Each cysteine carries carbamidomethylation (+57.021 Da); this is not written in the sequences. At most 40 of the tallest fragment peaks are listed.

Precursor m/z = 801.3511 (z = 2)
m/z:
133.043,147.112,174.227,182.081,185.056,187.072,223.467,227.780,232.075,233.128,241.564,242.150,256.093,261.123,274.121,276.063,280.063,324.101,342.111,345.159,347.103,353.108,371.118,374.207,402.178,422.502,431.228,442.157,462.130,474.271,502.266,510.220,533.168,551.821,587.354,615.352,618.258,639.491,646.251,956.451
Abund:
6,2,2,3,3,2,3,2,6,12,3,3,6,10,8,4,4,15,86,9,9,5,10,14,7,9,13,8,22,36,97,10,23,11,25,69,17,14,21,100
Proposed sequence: ADDCALPYLGAICY [highly likely]
Matched intensity: 72%
Cleavages seen: 6 of 13
From protein: Tubulointerstitial nephritis antigen-like (TINAGL1, Q9GZM7)
Protein's organism: Homo sapiens
Specificity: one end was not made by the enzyme
Peak assignments:
immonium C(cam): 133.043
y1: 182.081
b2: 187.072
int LGA: 242.150
y2-H2O: 324.101
y2: 342.111
int CAL: 345.159
int DCA: 347.103
int LPY: 374.207
int PYLG: 431.228
b4: 462.130
int PYLGA: 502.266
b5: 533.168
int PYLGAI: 615.352
a6: 618.258
b6: 646.251
y8: 956.451

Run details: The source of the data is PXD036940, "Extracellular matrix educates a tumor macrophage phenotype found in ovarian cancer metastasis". Taxonomy: Homo sapiens. Conditions of this sample: clinical group: ovarian cancer metastasis; extract: ECM enrichment, urea solubilization, trypsin digest. Digestion: trypsin. Acquisition was done on Q Exactive.